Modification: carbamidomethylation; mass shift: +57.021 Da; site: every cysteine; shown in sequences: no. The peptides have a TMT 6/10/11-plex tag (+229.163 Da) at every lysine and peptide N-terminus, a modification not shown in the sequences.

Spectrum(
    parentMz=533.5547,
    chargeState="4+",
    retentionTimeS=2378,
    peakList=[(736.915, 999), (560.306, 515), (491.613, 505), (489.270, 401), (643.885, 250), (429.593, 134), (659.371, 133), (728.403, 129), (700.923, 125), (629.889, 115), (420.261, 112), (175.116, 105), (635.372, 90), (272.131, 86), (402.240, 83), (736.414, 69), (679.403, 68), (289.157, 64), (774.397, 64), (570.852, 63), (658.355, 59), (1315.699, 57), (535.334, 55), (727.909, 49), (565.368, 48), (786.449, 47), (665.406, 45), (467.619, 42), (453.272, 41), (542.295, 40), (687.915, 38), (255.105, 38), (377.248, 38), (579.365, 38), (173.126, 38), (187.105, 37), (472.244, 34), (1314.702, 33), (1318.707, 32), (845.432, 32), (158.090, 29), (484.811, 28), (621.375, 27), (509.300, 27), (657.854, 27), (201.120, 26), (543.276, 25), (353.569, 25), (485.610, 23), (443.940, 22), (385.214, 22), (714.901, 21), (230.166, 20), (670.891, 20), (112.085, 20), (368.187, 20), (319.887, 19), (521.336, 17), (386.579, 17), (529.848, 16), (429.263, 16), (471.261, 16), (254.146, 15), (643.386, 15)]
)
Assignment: KLRETAEADVASLNR - very high, 99%
Formula: C85[13C]8H161N25[15N]2O29
Explained intensity: 78%
Bond coverage: 9 of 14
Protein's organism: Mus musculus
Peak identities: Imm-R-NH3 = 112.085, y1-NH3 = 158.090, internal SL-CO = 173.126, y1 = 175.116, internal SL = 201.120, tag ion = 230.166, y2-NH3 = 272.131, y2 = 289.157, y3-NH3 = 385.214, b6^3 = 386.579, y3 = 402.240, b7^3 = 429.593, b8^3 = 453.272, y4-H2O = 471.261, y4-NH3 = 472.244, b4-NH3^2 = 484.811, y4 = 489.270, b9^3 = 491.613, b5-NH3^2 = 535.334, y5-H2O = 542.295, y5-NH3 = 543.276, y5 = 560.306, b6-NH3^2 = 570.852, b6^2 = 579.365, b7-NH3^2 = 635.372, b7^2 = 643.885, y6 = 659.371, b8-NH3^2 = 670.891, b8^2 = 679.403, b9-H2O^2 = 727.909, b9-NH3^2 = 728.403, b9^2 = 736.915, y7 = 774.397, b10^2 = 786.449, y8 = 845.432

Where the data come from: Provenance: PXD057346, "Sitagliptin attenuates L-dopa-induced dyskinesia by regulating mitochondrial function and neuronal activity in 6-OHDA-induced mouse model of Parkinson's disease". In terms of species, the sample is from Mus musculus. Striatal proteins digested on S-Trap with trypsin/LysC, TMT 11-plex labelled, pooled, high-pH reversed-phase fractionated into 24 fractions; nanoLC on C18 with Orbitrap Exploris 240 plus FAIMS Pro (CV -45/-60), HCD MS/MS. Experimental condition: run type: fraction series; material: striatum; mixed conditions: vehicle + L-dopa and sitagliptin + L-dopa; fraction: fraction 01. Proteins were cut into peptides with trypsin. Fragmentation by HCD; spectra measured on Orbitrap Exploris 240.